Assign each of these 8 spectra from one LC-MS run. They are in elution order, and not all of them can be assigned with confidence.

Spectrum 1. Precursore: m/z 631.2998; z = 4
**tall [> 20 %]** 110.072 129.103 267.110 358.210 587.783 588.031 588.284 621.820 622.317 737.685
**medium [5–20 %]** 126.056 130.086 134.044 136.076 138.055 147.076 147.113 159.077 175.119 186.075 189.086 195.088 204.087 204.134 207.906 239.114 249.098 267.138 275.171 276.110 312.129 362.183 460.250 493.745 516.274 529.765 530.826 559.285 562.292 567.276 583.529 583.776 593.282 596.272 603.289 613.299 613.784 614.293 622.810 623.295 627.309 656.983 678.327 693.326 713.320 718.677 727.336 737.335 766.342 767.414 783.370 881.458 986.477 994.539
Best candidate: unidentified
Observed mass: 2521.170 Da

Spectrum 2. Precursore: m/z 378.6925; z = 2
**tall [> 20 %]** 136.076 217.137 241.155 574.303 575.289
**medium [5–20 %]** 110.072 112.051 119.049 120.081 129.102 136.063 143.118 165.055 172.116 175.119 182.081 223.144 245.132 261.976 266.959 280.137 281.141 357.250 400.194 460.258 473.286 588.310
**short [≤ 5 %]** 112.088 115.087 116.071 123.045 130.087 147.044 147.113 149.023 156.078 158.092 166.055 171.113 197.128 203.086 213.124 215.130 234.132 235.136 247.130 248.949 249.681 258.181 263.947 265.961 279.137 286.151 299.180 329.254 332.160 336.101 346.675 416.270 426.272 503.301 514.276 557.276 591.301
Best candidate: unknown
Observed mass: 755.370 Da

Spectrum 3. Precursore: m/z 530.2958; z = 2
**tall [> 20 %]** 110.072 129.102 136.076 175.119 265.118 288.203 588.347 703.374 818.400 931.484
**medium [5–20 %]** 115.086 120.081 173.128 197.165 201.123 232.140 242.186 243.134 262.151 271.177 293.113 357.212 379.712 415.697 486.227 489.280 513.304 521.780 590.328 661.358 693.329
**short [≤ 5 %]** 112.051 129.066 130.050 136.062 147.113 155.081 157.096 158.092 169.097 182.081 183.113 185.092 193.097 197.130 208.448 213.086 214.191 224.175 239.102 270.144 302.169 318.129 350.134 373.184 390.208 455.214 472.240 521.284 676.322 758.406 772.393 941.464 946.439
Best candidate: KLDAENTLR - 60%; or other - 40%
Observed mass: 1058.577 Da
Ion assignments: [(158.09, "y1-NH3+"), (175.12, "y1+"), (214.19, "a2+"), (224.18, "b2-H2O+"), (242.19, "b2+"), (270.14, "b5-H2O++"), (271.18, "y2-NH3+"), (288.20, "y2+"), (357.21, "b3+"), (521.28, "p-H2O++"), (521.78, "p-NH3++"), (703.37, "y6+"), (818.40, "y7+"), (931.48, "y8+")]

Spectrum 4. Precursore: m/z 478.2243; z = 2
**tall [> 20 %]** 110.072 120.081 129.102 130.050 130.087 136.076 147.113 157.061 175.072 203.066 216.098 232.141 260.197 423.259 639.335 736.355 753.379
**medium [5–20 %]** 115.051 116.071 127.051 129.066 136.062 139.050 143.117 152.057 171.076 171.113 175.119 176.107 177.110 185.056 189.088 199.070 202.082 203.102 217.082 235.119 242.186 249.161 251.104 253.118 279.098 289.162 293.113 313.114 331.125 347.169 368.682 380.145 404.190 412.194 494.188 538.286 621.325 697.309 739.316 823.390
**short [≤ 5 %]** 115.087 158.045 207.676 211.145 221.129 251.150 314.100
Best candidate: DSNTDYLK - 98%
Mass error: +4.8 ppm | Observed mass: 954.434 Da
Ion assignments: [(129.10, "y1-H2O+"), (130.09, "y1-NH3+"), (136.08, "imm. Y"), (147.11, "y1+"), (175.07, "a2+"), (185.06, "b2-H2O+"), (189.09, "TD-CO internal"), (199.07, "TD-H2O internal"), (202.08, "SN internal"), (203.07, "b2+"), (216.10, "NT internal"), (217.08, "TD internal"), (242.19, "y2-H2O+"), (251.10, "DY-CO internal"), (260.20, "y2+"), (279.10, "DY internal"), (313.11, "NTD-H2O internal"), (331.13, "NTD internal"), (368.68, "y6-NH3++"), (380.15, "TDY internal"), (412.19, "y7-NH3++"), (423.26, "y3+"), (494.19, "NTDY internal"), (538.29, "y4+"), (621.33, "y5-H2O+"), (639.34, "y5+"), (736.36, "y6-NH3+"), (753.38, "y6+"), (823.39, "y7-NH3+")]

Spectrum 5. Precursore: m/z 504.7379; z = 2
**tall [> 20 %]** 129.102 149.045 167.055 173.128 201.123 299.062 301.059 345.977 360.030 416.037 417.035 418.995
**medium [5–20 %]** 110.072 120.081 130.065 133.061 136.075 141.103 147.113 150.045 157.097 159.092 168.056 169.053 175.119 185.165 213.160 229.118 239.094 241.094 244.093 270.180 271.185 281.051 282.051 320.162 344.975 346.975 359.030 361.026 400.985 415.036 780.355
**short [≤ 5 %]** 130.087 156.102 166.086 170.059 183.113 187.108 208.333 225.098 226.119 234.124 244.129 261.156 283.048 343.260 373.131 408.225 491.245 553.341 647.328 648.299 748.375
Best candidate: DIDQEFNK - 65%; or other - 35%
Observed mass: 1007.461 Da
Ion assignments: [(120.08, "imm. F"), (129.10, "y1-H2O+"), (130.09, "y1-NH3+"), (147.11, "y1+"), (201.12, "a2+"), (229.12, "b2+"), (244.13, "y2-NH3+"), (261.16, "y2+"), (408.23, "y3+"), (648.30, "y5-NH3+"), (780.36, "y6+")]

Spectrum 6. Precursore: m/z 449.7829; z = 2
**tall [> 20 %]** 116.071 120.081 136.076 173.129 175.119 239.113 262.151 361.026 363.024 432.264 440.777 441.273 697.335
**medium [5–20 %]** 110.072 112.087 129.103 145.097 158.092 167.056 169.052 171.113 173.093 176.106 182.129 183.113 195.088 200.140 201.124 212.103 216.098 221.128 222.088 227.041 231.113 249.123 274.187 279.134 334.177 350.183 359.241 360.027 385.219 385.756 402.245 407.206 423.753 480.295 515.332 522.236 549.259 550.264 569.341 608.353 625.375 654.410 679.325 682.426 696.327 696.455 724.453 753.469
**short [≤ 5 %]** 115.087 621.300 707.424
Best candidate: NIRLINR - 30%; or NLRLINR - 10%; or other - 60%
Observed mass: 897.551 Da
Ion assignments for the leading candidate: [(112.09, "imm. R-NH3"), (158.09, "y1-NH3+"), (175.12, "y1+"), (200.14, "a2+"), (385.22, "y3-NH3+"), (402.25, "y3+"), (440.78, "p-H2O++"), (441.27, "p-NH3++"), (480.30, "b4-NH3+"), (515.33, "y4+"), (654.41, "y5-NH3+"), (696.46, "a6+"), (707.42, "b6-NH3+"), (724.45, "b6+")]

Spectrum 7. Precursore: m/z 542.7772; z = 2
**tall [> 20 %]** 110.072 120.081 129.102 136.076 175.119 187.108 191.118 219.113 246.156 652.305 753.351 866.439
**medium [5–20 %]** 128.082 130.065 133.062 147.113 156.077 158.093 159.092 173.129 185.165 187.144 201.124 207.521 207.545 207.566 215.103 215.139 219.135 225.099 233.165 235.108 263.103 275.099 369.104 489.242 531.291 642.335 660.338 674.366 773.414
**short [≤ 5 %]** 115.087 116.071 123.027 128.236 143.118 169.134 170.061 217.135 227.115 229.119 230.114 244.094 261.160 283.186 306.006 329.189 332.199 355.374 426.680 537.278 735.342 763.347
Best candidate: AFLTYQDAR - 95%
Mass error: +4.5 ppm | Observed mass: 1083.540 Da
Ion assignments: [(120.08, "imm. F"), (136.08, "imm. Y"), (158.09, "y1-NH3+"), (175.12, "y1+"), (187.14, "LT-CO internal"), (191.12, "a2+"), (215.14, "LT internal"), (219.11, "b2+"), (233.17, "FL-CO internal"), (244.09, "QD internal"), (246.16, "y2+"), (261.16, "FL internal"), (332.20, "b3+"), (489.24, "y4+"), (652.31, "y5+"), (735.34, "y6-H2O+"), (753.35, "y6+"), (866.44, "y7+")]

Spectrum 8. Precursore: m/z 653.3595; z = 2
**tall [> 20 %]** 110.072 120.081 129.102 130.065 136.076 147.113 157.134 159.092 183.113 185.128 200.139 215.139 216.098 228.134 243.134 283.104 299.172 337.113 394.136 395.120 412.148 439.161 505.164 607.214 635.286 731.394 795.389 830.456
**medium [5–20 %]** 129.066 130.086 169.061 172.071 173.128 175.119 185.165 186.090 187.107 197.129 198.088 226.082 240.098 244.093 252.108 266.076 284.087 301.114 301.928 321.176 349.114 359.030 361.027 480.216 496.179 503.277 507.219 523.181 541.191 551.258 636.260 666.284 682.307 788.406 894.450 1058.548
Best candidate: ALNLVLDM(ox)VSSK - 95%
Mass error: +2.6 ppm | Observed mass: 1304.704 Da
Ion assignments: [(129.10, "y1-H2O+"), (130.09, "y1-NH3+"), (147.11, "y1+"), (157.13, "a2+"), (185.13, "b2+"), (299.17, "b3+"), (321.18, "y3+"), (682.31, "y6+"), (731.39, "y7-CH4SO+"), (795.39, "y7+"), (830.46, "y8-CH4SO+"), (894.45, "y8+")]

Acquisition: enzyme=trypsin. Fragmentation by HCD; spectra measured on Q Exactive.